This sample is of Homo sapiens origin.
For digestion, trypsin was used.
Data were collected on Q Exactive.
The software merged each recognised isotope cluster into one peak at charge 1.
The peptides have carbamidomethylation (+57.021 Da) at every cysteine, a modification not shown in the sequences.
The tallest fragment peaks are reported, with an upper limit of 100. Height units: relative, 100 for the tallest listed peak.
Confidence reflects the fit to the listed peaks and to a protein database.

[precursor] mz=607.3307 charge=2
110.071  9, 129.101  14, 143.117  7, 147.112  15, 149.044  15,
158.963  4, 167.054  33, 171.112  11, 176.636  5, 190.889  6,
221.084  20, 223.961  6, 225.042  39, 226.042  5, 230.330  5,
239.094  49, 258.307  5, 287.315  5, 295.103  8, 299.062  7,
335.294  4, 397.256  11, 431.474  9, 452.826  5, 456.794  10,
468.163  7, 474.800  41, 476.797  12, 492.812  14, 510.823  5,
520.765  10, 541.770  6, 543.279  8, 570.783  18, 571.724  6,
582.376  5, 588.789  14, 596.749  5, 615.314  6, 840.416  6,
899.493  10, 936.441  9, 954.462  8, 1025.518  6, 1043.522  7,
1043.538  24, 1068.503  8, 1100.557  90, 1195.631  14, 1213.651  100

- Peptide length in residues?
  12 residues.

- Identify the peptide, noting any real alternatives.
  IGGSTDTGKHIK
Estimated probability: 0.99

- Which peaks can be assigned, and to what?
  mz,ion
110.07,imm. H
129.10,y1-H2O
143.12,a2
147.11,y1
171.11,b2
397.26,y3
582.38,y5
899.49,y8
936.44,b10-H2O
954.46,b10
1025.52,y10-H2O
1043.54,y10
1100.56,y11
1213.65,parent

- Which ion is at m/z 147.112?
  The peak at m/z 147.112 belongs to y1, i.e. the last residue (K), charge 1+.